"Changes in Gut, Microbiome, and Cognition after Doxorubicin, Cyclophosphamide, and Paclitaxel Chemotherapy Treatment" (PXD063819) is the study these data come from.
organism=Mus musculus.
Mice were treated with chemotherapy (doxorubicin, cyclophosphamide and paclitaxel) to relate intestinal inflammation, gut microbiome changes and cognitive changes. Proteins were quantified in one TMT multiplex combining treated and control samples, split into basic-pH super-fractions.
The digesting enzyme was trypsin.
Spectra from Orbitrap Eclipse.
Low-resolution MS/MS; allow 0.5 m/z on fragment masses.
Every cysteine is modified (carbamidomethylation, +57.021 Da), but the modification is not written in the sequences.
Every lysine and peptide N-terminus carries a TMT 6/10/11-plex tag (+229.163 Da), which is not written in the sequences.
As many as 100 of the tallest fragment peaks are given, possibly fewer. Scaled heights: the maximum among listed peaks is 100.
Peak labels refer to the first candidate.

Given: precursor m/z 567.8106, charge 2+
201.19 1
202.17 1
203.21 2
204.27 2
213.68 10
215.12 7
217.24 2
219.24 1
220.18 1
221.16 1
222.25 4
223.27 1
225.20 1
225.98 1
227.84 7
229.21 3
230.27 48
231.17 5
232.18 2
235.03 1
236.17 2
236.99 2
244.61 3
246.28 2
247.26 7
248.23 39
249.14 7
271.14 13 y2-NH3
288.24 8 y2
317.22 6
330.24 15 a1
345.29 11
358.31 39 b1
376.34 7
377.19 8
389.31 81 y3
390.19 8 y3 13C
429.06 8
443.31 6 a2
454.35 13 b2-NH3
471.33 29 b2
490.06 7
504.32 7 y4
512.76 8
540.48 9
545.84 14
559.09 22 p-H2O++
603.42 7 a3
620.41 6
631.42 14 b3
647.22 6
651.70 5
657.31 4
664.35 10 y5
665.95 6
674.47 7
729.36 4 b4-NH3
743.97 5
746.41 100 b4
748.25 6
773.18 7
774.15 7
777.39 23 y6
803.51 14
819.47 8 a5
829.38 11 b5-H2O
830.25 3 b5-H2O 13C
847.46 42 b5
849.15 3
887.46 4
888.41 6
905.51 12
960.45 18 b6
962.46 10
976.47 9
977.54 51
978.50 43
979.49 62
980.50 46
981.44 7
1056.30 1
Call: QLCDTLR
How sure: secure
Runners-up: none
Mods: only the fixed ones; Elemental formula: C44[13C]4H84N13[15N]O15S; Calculated mass: 1133.6066 Da; Explained intensity: 46%; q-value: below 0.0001; Taxon: Mus musculus